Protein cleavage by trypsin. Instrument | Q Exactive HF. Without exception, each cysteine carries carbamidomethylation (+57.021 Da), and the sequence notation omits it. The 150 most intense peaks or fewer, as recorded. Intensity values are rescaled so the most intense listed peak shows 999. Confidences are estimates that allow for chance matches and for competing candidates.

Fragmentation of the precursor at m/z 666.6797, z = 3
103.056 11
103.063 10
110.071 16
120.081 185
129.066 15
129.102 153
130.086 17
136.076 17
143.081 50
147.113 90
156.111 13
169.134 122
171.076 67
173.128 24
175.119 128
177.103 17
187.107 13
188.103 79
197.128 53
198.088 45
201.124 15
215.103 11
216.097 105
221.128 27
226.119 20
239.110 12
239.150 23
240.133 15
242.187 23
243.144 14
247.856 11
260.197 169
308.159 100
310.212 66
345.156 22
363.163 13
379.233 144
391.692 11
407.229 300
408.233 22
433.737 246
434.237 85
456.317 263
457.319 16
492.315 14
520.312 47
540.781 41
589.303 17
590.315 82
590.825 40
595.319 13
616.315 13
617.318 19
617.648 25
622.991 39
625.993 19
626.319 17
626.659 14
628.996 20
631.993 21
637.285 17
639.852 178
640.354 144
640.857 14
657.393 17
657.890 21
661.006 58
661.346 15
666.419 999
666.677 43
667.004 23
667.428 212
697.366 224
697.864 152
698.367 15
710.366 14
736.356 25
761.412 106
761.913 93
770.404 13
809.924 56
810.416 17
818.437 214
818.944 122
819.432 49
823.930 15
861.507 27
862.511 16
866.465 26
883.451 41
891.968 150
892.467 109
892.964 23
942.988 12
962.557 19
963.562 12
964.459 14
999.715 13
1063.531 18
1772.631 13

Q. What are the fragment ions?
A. 433.737 (y6(2+)) | 697.366 (y11(2+)) | 818.437 (y13(2+)) | 120.081 (F immonium) | 639.852 (y10(2+)) | 697.864 (y11(2+) isotope) | 891.968 (y14(2+)) | 640.354 (y10(2+) isotope) | 175.119 (y1) | 818.944 (y13(2+) isotope) | 892.467 (y14(2+) isotope) | 761.412 (y12(2+)) | 216.097 (b2) | 761.913 (y12(2+) isotope) | 434.237 (y6(2+) isotope) | 590.315 (y9(2+)) | 188.103 (a2) | 661.006 (parent-NH3(3+)) | 809.924 (y13-NH3(2+)) | 198.088 (b2-H2O) | 666.677 (parent(3+)) | 883.451 (y14-NH3(2+)) | 540.781 (y8(2+)) | 866.465 (y6) | 736.356 (y5-NH3) | 892.964 (y14(2+) 2nd isotope) | 345.156 (b3-H2O) | 1063.531 (y8-NH3) | 136.076 (Y immonium) | 637.285 (y4-NH3) | 661.346 (parent-NH3(3+) isotope) | 698.367 (y11(2+) 2nd isotope) | 964.459 (y7-NH3) | 243.144 (internal NK) | 640.857 (y10(2+) 2nd isotope) | 187.107 (internal DV-CO) | 363.163 (b3) | 215.103 (internal DV)

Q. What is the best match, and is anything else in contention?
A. NTFNKDVVVDLVCYRR
Estimated confidence: 99%

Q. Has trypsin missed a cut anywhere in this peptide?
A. 2 skipped, after K5 and R15.

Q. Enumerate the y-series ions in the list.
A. y1, y6, y8, y9, y10, y11, y12, y13 and y14.

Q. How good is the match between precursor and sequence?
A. m/z calculated: 666.6790. Resulting error: +1.0 ppm.